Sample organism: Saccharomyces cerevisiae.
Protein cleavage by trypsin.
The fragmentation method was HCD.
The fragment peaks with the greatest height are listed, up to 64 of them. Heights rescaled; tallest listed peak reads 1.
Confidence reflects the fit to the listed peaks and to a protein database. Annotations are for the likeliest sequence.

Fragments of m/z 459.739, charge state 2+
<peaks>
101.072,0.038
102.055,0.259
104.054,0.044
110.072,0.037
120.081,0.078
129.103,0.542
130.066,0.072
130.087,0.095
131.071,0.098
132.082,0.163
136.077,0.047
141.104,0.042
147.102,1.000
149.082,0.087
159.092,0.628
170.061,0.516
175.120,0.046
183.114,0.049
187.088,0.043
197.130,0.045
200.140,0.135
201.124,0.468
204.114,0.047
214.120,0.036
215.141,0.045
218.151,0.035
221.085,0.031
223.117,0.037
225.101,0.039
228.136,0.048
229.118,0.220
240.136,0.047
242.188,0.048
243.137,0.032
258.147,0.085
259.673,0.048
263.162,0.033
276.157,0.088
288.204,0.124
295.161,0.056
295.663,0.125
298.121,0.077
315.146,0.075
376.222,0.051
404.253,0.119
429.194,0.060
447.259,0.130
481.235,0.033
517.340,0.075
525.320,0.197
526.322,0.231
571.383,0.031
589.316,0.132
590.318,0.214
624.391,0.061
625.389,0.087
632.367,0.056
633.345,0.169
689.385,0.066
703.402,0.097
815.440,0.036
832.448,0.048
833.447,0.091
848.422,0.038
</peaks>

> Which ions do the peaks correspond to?
129.103 y1-H2O, 130.087 y1-NH3, 159.092 imm W, 200.140 y2-H2O, 201.124 y2-NH3, 218.151 y2, 258.147 a3, 376.222 y4, 447.259 y5, 633.345 y6

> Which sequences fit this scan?
GDLWASAAK, very strong

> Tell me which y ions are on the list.
y2, y4, y5 and y6.